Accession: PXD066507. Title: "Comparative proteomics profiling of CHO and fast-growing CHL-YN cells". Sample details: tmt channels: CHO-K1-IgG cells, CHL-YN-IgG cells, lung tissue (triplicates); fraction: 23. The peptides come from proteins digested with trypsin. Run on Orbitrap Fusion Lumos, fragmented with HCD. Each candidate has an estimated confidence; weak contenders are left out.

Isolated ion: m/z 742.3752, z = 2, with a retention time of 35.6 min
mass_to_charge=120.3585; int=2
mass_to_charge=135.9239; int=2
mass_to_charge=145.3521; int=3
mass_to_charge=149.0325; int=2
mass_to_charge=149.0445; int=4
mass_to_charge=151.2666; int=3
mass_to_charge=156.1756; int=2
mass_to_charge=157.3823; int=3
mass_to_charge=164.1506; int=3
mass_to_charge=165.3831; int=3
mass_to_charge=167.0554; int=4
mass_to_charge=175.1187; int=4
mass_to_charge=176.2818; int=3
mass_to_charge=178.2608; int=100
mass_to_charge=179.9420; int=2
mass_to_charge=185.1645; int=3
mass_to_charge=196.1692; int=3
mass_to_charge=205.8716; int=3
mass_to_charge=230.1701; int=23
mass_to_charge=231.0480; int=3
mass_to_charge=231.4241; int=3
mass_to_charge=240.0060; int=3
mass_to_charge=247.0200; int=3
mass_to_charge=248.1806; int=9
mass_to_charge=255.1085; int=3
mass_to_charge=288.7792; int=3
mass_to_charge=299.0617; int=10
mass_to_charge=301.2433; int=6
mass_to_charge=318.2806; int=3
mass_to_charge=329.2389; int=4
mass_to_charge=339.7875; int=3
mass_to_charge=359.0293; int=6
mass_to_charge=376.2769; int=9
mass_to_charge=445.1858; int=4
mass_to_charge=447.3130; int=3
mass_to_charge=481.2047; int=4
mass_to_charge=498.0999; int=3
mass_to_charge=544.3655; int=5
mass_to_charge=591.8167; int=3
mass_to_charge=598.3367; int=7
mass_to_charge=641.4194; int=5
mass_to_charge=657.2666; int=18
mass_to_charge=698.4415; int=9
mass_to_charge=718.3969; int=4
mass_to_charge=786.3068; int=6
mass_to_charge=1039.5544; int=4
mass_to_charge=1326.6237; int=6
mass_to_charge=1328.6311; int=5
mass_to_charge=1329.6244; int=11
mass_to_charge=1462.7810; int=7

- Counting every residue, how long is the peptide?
  Its length is 11 residues.

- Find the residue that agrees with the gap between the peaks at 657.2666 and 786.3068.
  The separation is 129.0402, consistent with glutamate (E) at residue mass 129.0426.

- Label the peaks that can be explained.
  m/z 376.28: y1 +K[TMT6plex]
m/z 447.31: y2 +A
m/z 544.37: y3 +P
m/z 641.42: y4 +P
m/z 698.44: y5 +G
m/z 1039.55: y8 +PDE
m/z 598.34: y9++ +R
m/z 445.19: b3 +[Acetyl]-MDR
m/z 657.27: b5 +PD
m/z 786.31: b6 +E
m/z 230.17: cleaved tag

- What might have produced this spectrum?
  [Acetyl]-MDRPDEGPPAK[TMT6plex] (confident)

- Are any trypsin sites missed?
  No, none.

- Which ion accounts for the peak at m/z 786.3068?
  The m/z 786.3068 peak is b6, meaning the first 6 residues (MDRPDE), charge 1+.

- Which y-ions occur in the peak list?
  y1, y2, y3, y4, y5, y8 and y9.

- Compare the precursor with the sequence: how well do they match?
  By calculation the m/z is 742.3743, which means an error of +1.3 ppm.